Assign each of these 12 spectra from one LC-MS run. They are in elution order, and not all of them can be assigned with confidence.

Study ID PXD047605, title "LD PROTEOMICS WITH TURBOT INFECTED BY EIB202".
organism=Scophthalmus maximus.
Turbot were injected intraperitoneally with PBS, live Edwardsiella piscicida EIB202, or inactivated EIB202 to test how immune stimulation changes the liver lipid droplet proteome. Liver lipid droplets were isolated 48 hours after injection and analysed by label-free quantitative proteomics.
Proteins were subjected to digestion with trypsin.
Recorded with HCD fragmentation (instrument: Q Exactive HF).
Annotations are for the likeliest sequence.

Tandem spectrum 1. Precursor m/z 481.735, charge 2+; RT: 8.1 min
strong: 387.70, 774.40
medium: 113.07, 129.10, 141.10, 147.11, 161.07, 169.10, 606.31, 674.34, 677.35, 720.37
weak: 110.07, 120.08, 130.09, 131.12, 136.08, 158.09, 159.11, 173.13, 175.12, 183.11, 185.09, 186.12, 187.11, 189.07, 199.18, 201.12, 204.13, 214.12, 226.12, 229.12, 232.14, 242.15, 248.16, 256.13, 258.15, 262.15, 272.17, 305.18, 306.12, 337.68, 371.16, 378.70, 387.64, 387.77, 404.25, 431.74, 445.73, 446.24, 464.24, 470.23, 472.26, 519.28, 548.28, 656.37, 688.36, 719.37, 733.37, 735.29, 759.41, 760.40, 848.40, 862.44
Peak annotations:
147.11,y1
204.13,y2
305.18,y3
404.25,y4
519.28,y5
606.31,y6
677.35,y7
774.40,y8
387.70,y8²⁺
189.07,b2
129.10,y1-H2O
130.09,y1-NH3
186.12,y2-H2O
187.11,y2-NH3
378.70,y8-H2O²⁺
161.07,a2
141.10,internal PA-CO
169.10,internal PA
173.13,internal VT-CO
183.11,internal VT-H2O
201.12,internal VT
256.13,internal PAS
258.15,internal VTG
371.16,internal PASD
470.23,internal PASDV
Likeliest peptide: GMPASDVTGK
Match confidence: 0.99
Also possible: -

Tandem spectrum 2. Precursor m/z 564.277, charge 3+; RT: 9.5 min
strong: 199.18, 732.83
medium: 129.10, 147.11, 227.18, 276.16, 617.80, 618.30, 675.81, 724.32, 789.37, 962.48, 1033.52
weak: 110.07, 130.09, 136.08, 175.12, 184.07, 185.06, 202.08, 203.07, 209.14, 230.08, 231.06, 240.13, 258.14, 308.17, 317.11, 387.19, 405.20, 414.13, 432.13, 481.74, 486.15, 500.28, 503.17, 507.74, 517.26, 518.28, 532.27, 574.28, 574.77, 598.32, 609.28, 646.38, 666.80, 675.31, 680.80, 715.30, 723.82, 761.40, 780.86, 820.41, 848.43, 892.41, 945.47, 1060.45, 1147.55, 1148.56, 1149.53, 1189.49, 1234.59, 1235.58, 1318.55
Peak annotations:
147.11,y1
276.16,y2
405.20,y3
518.28,y4
646.38,y5
761.40,y6
848.43,y7
962.48,y8
481.74,y8²⁺
1033.52,y9
517.26,y9²⁺
1148.56,y10
574.77,y10²⁺
1235.58,y11
618.30,y11²⁺
675.81,y12²⁺
732.83,y13²⁺
789.37,y14²⁺
227.18,b2
129.10,y1-H2O
130.09,y1-NH3
258.14,y2-H2O
387.19,y3-H2O
945.47,y8-NH3
609.28,y11-H2O²⁺
666.80,y12-H2O²⁺
723.82,y13-H2O²⁺
724.32,y13-NH3²⁺
780.86,y14-NH3²⁺
199.18,a2
184.07,internal NS-H2O
185.06,internal DS-H2O
202.08,internal NS
203.07,internal DS
230.08,internal ND
432.13,internal NDSN[Deamidated]
Likeliest peptide: LINDSN[Deamidated]ANSDKIEEK
Match confidence: 0.75
Also possible: LIN[Deamidated]DSNANSDKIEEK 0.25

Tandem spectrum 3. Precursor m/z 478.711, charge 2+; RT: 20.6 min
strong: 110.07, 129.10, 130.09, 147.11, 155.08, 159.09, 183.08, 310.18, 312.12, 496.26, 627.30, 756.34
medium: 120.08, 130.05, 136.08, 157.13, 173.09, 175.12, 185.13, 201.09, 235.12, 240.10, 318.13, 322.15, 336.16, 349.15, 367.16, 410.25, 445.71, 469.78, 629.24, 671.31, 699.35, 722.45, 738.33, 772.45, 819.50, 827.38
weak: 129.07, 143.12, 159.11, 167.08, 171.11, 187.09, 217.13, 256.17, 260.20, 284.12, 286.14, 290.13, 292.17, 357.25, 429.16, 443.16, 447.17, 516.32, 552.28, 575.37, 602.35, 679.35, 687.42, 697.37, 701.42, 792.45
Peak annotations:
147.11,y1
310.18,y2
496.26,y3
627.30,y4
756.34,y5
827.38,y6
201.09,b2
129.10,y1-H2O
130.09,y1-NH3
292.17,y2-H2O
738.33,y5-H2O
183.08,b2-H2O
312.12,b3-H2O
443.16,b4-H2O
629.24,b5-H2O
173.09,a2
290.13,internal MW-CO
318.13,internal MW
429.16,internal EMW-H2O
447.17,internal EMW
136.08,immonium Y
159.09,immonium W
Likeliest peptide: EAEMWYK
Match confidence: 0.99
Also possible: -

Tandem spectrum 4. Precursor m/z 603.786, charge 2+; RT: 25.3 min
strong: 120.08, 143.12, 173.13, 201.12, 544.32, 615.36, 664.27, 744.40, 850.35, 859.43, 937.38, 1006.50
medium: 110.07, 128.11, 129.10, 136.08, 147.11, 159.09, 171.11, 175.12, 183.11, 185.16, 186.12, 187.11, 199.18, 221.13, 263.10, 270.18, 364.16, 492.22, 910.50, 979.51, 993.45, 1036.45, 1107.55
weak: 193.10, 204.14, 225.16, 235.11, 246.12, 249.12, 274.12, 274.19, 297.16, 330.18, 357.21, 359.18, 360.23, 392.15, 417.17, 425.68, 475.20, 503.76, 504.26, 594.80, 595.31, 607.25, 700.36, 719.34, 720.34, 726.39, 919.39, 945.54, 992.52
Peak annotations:
147.11,y1
204.14,y2
364.16,y3
492.22,y4
607.25,y5
664.27,y6
850.35,y7
425.68,y7²⁺
937.38,y8
1036.45,y9
171.11,b2
270.18,b3
357.21,b4
129.10,y1-H2O
186.12,y2-H2O
187.11,y2-NH3
475.20,y4-NH3
417.17,y7-NH3²⁺
143.12,a2
159.09,immonium W
Likeliest peptide: GLVSWGDQC[Carbamidomethyl]GK
Match confidence: 0.99
Also possible: -

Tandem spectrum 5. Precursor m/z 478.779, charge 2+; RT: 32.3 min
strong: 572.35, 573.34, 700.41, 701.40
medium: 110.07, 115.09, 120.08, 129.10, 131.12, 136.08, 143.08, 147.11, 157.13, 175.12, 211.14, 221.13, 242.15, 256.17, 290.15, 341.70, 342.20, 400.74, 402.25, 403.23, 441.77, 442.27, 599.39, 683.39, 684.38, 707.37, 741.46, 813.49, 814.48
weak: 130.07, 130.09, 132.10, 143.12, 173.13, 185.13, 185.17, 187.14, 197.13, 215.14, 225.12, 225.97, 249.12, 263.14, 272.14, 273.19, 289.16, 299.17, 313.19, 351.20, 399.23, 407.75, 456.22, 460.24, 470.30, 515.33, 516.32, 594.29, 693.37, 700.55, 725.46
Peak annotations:
175.12,y1
290.15,y2
403.23,y3
516.32,y4
573.34,y5
701.40,y6
351.20,y6²⁺
814.48,y7
143.08,b2
256.17,b3
272.14,y2-H2O
684.38,y6-NH3
399.23,y7-NH3²⁺
115.09,a2
299.17,internal LQG
313.19,internal ALQ
Likeliest peptide: AALQGLLN[Deamidated]R
Match confidence: 0.55
Also possible: AALQ[Deamidated]GLLNR 0.40

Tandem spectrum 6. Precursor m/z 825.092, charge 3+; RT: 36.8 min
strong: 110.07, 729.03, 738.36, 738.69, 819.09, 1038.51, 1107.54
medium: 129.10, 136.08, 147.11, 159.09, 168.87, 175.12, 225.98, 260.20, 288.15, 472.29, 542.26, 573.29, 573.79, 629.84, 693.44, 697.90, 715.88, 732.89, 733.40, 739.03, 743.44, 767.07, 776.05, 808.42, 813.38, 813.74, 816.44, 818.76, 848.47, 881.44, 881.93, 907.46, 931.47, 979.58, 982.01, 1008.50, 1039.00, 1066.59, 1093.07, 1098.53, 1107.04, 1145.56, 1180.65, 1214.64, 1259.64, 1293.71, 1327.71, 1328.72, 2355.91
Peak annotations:
147.11,y1
260.20,y2
848.47,y7
1008.50,y8
1145.56,y9
573.29,y9²⁺
629.84,y10²⁺
1093.07,y18²⁺
288.15,b2
1214.64,b10
1327.71,b11
732.89,b12²⁺
881.44,b14²⁺
1038.51,b17²⁺
1107.04,b18²⁺
129.10,y1-H2O
542.26,b9-H2O²⁺
1098.53,b18-NH3²⁺
818.76,precursor-H2O³⁺
819.09,precursor-NH3³⁺
110.07,immonium H
159.09,immonium W
573.79,y9²⁺+i
1107.54,b18²⁺+i
1328.72,b11+i
Likeliest peptide: MRPQFPGTWLLHC[Carbamidomethyl]HVTNHIK via the M+1 peak
Match confidence: 0.90
Also possible: -

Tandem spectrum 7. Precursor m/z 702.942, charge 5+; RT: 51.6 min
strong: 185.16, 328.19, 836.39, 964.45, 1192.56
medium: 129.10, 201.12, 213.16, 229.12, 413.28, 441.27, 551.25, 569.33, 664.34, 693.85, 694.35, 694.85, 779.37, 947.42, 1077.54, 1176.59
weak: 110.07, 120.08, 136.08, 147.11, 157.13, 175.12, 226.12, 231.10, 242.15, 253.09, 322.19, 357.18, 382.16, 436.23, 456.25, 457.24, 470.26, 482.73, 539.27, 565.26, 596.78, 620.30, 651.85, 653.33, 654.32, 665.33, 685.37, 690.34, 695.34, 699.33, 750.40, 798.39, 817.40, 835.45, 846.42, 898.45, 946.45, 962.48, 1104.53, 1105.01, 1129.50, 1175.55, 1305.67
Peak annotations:
147.11,y1
457.24,y3
835.45,y6
651.85,y10²⁺
253.09,b2
382.16,b6²⁺
695.34,b12²⁺
129.10,y1-H2O
693.85,y11-NH3²⁺
699.33,precursor-NH3⁵⁺
110.07,immonium H
120.08,immonium F
136.08,immonium Y
Likeliest peptide: DHIMEHLEGVIDKPETDM[Oxidation]TPQELQLHYFK via the M+1 peak
Match confidence: 0.65
Also possible: -

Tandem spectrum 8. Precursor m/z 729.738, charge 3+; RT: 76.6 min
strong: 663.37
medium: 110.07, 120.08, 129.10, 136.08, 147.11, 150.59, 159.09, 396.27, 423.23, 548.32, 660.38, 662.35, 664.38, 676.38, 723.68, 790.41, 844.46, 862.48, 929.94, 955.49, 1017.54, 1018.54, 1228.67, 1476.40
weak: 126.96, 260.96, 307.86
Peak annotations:
147.11,y1
676.38,y5
790.41,y6
1018.54,y8
1228.67,y10
663.37,y11²⁺
548.32,b5
662.35,b6
862.48,b8
129.10,y1-H2O
844.46,b8-H2O
423.23,b8-NH3²⁺
110.07,immonium H
120.08,immonium F
159.09,immonium W
Likeliest peptide: SPHILNLSPPLN[Deamidated]LNPVWFK
Match confidence: 0.75
Also possible: SPHILNLSPPLNLN[Deamidated]PVWFK 0.10

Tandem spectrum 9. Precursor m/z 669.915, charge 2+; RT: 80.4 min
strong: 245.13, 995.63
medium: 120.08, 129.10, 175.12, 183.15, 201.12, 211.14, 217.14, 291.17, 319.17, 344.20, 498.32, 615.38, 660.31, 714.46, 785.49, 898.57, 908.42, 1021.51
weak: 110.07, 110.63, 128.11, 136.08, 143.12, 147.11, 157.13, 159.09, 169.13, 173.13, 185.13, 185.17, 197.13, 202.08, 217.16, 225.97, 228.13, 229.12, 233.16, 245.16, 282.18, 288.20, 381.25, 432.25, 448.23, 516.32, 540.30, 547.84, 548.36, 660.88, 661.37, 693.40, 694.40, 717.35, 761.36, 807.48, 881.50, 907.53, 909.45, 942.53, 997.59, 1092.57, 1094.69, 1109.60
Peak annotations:
175.12,y1
516.32,y4
615.38,y5
714.46,y6
785.49,y7
898.57,y8
995.63,y9
498.32,y9²⁺
1094.69,y10
547.84,y10²⁺
245.13,b2
344.20,b3
217.14,a2
157.13,internal LA-CO
169.13,internal VP-CO
183.15,internal PL-CO
185.13,internal LA
197.13,internal VP
201.12,internal VE-CO
211.14,internal PL
229.12,internal VE
282.18,internal PLA
381.25,internal VPLA
Likeliest peptide: MLVPLAVVEIVR
Match confidence: 0.99
Also possible: -

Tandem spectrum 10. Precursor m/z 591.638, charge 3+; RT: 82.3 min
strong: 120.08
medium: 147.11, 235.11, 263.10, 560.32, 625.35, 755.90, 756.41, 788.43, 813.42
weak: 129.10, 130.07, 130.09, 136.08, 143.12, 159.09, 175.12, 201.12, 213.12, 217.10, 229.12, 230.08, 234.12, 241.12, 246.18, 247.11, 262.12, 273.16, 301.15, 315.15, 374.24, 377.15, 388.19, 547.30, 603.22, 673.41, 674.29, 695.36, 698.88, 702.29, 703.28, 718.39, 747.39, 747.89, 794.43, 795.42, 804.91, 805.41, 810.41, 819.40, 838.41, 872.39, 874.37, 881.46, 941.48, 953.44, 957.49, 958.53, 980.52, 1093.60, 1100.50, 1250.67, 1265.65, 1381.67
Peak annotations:
147.11,y1
246.18,y2
374.24,y3
560.32,y4
673.41,y5
810.41,y6
980.52,y8
1093.60,y9
547.30,y9²⁺
625.35,y11²⁺
698.88,y12²⁺
755.90,y13²⁺
813.42,y14²⁺
263.10,b2
377.15,b3
1100.50,b10
129.10,y1-H2O
130.09,y1-NH3
747.39,y13-NH3²⁺
804.91,y14-NH3²⁺
235.11,a2
230.08,internal DN
315.15,internal WQ
120.08,immonium F
159.09,immonium W
747.89,y13-NH3²⁺+i
756.41,y13²⁺+i
805.41,y14-NH3²⁺+i
Likeliest peptide: FDNFGVLGLDLWQVK with a sodium ion in place of a proton (+21.982 Da); the site is not settled
Match confidence: 0.90
Also possible: -

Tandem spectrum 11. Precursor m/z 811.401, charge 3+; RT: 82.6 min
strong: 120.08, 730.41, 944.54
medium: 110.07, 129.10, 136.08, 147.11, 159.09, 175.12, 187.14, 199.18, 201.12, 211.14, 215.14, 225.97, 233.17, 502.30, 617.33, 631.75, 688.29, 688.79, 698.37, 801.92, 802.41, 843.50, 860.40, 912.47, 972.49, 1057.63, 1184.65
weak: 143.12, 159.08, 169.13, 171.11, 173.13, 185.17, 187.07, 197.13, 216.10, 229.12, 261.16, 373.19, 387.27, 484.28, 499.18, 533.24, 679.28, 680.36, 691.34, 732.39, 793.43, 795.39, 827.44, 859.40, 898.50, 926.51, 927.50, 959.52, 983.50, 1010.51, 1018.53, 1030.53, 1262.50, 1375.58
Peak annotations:
175.12,y1
387.27,y3
502.30,y4
617.33,y5
730.41,y6
843.50,y7
944.54,y8
1057.63,y9
187.07,b2
1262.50,b11
631.75,b11²⁺
1375.58,b12
688.29,b12²⁺
484.28,y4-H2O
499.18,b5-H2O
679.28,b12-H2O²⁺
159.08,a2
187.14,internal IT-CO
197.13,internal IT-H2O
201.12,internal DL-CO
215.14,internal IT
216.10,internal SQ
229.12,internal DL
373.19,internal PM[Oxidation]K
Likeliest peptide: GEN[Deamidated]SQPM[Oxidation]KEEDLITLIDDVLR
Match confidence: 0.85
Also possible: GENSQ[Deamidated]PM[Oxidation]KEEDLITLIDDVLR 0.05

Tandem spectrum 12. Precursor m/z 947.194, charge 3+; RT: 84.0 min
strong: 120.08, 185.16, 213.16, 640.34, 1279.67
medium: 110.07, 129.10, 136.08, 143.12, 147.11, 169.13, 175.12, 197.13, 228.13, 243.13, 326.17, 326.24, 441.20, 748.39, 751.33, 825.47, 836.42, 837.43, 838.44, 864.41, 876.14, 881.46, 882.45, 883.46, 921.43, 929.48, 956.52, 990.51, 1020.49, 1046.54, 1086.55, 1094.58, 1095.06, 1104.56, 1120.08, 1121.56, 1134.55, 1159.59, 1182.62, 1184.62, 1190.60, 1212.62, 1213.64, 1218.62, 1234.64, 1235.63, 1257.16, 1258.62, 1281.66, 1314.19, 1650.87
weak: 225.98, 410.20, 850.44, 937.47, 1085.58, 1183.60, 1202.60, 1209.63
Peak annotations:
147.11,y1
326.17,y5²⁺
748.39,y6
1085.58,y9
1182.62,y10
1279.67,y11
640.34,y11²⁺
1094.58,y19²⁺
1257.16,y22²⁺
838.44,y22³⁺
876.14,y23³⁺
213.16,b2
326.24,b3
129.10,y1-H2O
185.16,a2
169.13,internal PV-CO
197.13,internal PV
441.20,internal PVED
751.33,internal PVEDYF
110.07,immonium H
120.08,immonium F
136.08,immonium Y
Likeliest peptide: IVLPVEDYFLGVTLPPHLSPFVEEK via the M+1 peak
Match confidence: 0.90
Also possible: -